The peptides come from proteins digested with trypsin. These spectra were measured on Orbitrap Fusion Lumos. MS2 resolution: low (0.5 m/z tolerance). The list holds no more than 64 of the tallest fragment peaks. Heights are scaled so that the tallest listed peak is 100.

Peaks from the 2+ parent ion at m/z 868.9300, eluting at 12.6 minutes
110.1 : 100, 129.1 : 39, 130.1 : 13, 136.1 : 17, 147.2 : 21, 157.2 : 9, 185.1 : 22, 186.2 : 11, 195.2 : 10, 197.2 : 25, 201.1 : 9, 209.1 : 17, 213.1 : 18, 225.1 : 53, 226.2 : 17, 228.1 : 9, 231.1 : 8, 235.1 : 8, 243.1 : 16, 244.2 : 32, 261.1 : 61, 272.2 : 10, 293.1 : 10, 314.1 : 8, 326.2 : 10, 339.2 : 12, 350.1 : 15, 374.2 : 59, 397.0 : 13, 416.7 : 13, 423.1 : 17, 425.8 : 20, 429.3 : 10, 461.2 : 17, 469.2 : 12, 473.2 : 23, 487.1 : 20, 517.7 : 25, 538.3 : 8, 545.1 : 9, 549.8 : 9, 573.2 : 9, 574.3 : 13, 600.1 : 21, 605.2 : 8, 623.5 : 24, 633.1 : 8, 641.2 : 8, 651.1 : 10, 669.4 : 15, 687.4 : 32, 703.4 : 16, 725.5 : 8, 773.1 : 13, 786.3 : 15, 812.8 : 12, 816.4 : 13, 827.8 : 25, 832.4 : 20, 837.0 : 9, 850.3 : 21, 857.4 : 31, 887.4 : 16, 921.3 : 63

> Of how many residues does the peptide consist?
It contains 15 residues.

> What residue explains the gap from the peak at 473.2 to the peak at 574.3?
Measured gap 101.1 versus residue mass 101.0: a match to threonine (T).

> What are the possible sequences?
- HSM[Oxidation]DLSYALETVLNK (prob. 99%)

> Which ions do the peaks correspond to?
b8 (921.3); y2 (261.1); y3 (374.2); b2 (225.1); y1-H2O (129.1); b6 (687.4); y4 (473.2); b7 (850.3); y1 (147.2); b5 (600.1); b4 (487.1); imm. Y (136.1); y2-H2O (243.1); y6 (703.4); y8 (887.4); y5 (574.3); y7 (816.4)

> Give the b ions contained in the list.
b2, b4, b5, b6, b7 and b8.

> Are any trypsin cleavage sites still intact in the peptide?
No site was missed.

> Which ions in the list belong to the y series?
y1, y2, y3, y4, y5, y6, y7 and y8.

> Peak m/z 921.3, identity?
m/z 921.3 is assigned as b8, that is, the first 8 residues (HSMDLSYA), charge 1+.